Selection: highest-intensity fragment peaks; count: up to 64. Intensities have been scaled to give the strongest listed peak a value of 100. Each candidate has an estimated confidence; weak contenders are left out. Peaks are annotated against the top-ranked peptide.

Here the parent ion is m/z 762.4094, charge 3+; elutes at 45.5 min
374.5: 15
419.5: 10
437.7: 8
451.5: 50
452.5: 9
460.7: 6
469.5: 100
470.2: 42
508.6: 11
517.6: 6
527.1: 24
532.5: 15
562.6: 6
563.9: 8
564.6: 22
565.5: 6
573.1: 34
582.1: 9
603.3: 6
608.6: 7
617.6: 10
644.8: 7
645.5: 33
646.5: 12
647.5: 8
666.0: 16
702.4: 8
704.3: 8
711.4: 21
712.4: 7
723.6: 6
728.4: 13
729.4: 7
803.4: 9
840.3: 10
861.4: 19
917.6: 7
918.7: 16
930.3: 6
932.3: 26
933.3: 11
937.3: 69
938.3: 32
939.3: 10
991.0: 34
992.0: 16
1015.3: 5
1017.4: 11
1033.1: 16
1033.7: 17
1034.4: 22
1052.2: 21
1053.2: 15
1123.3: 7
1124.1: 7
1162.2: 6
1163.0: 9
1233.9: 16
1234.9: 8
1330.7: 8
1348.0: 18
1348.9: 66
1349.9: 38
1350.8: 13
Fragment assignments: y1 +K(itraq8) = 451.5, y2 +I = 564.6, y3 +M(ox) = 711.4, y5 +PE = 937.3, y5^2 = 469.5, y6^2 +D = 527.1, y7^2 +A = 562.6, b1 +(itraq8)-N = 419.5, b2 +L = 532.5, b3 +L = 645.5, b5 +TG = 803.4, b7 +ET = 1033.7, b7^2 = 517.6, b8^2 +E = 582.1, b9 +A = 1233.9, b10 +D = 1348.9, b11^2 +P = 723.6, b13^2 +EM(ox) = 861.4, b4-18 = 728.4, b7-18^2 = 508.6, b8-18^2 = 573.1, b9-18^2 = 608.6, b10-18 = 1330.7, b10-18^2 = 666.0, b9^2 or a3 = 617.6, y1 13C = 452.5, y2 13C = 565.5, b3 13C = 646.5, y3 13C = 712.4, b4-18 13C = 729.4, y5 13C = 938.3, b9 13C = 1234.9, b10 13C = 1349.9
Suggested sequence: (itraq8)-NLLTGETEADPEM(ox)IK(itraq8) [firm]
PTMs: an iTRAQ 8-plex tag on the N-terminus, oxidation on M13 and an iTRAQ 8-plex tag on K15 | Calculated mass: 2284.2082 Da | Error: -0.8 ppm | Cleavages seen: 12 of 14 | Protein: CLPTM1 regulator of GABA type A receptor forward trafficking (Clptm1, A0ABK0M049) | Measured neutral mass: 2284.206 Da

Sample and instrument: The sample was sourced from Rattus rattus. The sample: material: INS-1E insulinoma cells; strain: INS-1E. Enzyme used for proteolysis: trypsin. The spectra come from LTQ Orbitrap Velos, and fragmentation was by CID. Low-resolution MS/MS; allow 0.5 m/z on fragment masses.